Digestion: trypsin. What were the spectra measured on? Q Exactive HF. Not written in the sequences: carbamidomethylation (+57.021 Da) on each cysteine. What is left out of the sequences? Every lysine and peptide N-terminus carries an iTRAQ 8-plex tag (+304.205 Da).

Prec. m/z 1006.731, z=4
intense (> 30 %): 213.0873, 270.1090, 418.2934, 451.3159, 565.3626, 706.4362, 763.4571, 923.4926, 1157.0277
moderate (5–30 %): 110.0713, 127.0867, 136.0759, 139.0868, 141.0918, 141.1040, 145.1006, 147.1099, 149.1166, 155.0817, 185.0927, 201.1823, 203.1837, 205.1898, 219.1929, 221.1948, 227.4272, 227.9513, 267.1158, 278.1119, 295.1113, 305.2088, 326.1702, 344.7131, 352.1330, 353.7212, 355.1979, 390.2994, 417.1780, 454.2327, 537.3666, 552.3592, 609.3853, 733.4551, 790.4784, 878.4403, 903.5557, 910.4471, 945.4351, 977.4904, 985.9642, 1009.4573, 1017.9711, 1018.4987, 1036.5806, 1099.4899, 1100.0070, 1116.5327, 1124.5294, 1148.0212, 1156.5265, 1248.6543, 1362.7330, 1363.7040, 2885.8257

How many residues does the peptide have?
It has 31 residues.

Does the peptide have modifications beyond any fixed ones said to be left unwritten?
Yep: oxidation on M11 and oxidation on M20.

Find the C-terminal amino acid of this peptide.
Lysine (K).

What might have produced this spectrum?
LFPAGLDQTDM[Oxidation]HGDSEYNIM[Oxidation]FGPDICGPGTK
Confidence: 99%

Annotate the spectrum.
Imm-H = 110.07, internal-GP-CO = 127.09, Imm-Y = 136.08, internal-GP = 155.08, internal-PD-CO = 185.09, internal-PD = 213.09, internal-M[Oxidation]F-CO = 267.12, internal-GPD = 270.11, internal-YN = 278.11, internal-M[Oxidation]F = 295.11, tag ion = 305.21, internal-PDI = 326.17, y4-H2O^2 = 344.71, internal-M[Oxidation]FG = 352.13, y4^2 = 353.72, a1 = 390.30, internal-FGPD = 417.18, b1 = 418.29, y1 = 451.32, a2 = 537.37, y2 = 552.36, b2 = 565.36, y3 = 609.39, y4 = 706.44, b4 = 733.46, y5 = 763.46, b5 = 790.48, b6 = 903.56, y6 = 923.49, b16-NH3^2 = 1009.46, b16^2 = 1017.97, y7 = 1036.58, b17^2 = 1099.49, b18-NH3^2 = 1148.02, b18^2 = 1156.53, b18^2 13C = 1157.03, y9 = 1248.65, b10 = 1362.73

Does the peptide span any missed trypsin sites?
No, none.

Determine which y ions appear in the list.
y1, y2, y3, y4, y5, y6, y7 and y9.

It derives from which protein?
Calreticulin (CALR, A0A452FTJ0), residues 112 to 142; the same sequence is also encoded elsewhere (other genes: 1).